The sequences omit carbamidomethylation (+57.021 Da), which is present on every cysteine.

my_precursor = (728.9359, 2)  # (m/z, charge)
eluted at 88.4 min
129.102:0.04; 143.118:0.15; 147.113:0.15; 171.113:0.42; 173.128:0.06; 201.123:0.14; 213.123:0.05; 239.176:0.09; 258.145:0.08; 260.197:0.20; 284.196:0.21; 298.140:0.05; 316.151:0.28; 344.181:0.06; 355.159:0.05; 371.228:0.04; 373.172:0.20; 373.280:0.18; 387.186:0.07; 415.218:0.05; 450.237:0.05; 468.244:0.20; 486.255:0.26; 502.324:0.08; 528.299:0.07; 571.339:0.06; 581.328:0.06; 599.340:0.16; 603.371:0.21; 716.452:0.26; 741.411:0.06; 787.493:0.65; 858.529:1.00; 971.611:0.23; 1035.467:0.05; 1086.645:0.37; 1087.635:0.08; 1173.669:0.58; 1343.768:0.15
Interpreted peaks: 147.113 y1, 260.197 y2, 373.280 y3, 502.324 y4, 603.371 y5, 716.452 y6, 787.493 y7, 858.529 y8, 971.611 y9, 1086.645 y10, 1173.669 y11, 1343.768 y13, 171.113 b2, 284.196 b3, 371.228 b4, 486.255 b5, 599.340 b6, 741.411 b8, 129.102 y1-H2O, 468.244 b5-H2O, 581.328 b6-H2O, 143.118 a2, 173.128 internal-LS-CO, 201.123 internal-LS, 258.145 internal-GLS, 298.140 internal-LSD-H2O, 316.151 internal-LSD, 344.181 internal-LTE, 373.172 internal-GLSD, 387.186 internal-SDLA, 415.218 internal-ALTE
Plausible peptides:
  LGLSDLAALTELLK: 99%
PTMs: none | Intensity explained: 93% | Bond coverage: 13 of 13 | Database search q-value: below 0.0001 | Source protein: Trigger factor (tig, B8GX17) | Protein positions: 264-277 | Species: Caulobacter vibrioides | Precursor neutral mass: 1455.857 Da

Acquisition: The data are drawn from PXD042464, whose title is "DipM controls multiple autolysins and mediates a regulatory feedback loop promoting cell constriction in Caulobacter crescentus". The material is from Caulobacter vibrioides. Sample details: strain: NA1000 derivative; material: cells; extract: anti-FLAG co-immunoprecipitation after formaldehyde crosslinking. The sample was digested using trypsin. Instrument used: Q Exactive Plus. Fragmentation used: HCD.